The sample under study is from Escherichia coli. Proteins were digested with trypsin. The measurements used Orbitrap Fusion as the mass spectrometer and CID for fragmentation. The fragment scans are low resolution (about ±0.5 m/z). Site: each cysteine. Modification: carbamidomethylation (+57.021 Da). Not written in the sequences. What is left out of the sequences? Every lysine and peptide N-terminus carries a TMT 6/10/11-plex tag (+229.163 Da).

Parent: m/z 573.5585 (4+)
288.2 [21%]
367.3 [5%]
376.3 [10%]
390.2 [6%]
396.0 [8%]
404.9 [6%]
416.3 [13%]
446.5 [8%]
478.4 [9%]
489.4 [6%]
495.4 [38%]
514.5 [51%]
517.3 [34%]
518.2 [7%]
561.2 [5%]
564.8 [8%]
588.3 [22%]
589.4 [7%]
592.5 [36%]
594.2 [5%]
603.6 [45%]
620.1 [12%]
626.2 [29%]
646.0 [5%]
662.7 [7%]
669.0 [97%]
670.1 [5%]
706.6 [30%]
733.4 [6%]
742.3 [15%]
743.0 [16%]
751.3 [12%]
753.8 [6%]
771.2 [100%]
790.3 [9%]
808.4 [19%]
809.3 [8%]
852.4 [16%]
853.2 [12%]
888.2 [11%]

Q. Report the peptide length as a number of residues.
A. Peptide length = 18 residues.

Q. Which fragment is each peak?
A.
mz,ion
288.2,y2
376.3,y6^2+
390.2,b5^2+
404.9,y7^2+
416.3,y3
478.4,y8^2+
495.4,b7^2+
517.3,y4
518.2,y4 isotope
588.3,y5
589.4,y5 isotope
594.2,b9-H2O^2+
603.6,b9^2+
669.0,b10^2+
742.3,b11^2+
751.3,y6
771.2,b12^2+
790.3,y7-H2O
808.4,y7
809.3,y7 isotope
852.4,b13^2+
888.2,b14^2+

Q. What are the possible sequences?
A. IHAEVPLSEMFGYATQLR, probability 99%

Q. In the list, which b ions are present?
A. b5, b7, b9, b10, b11, b12, b13 and b14.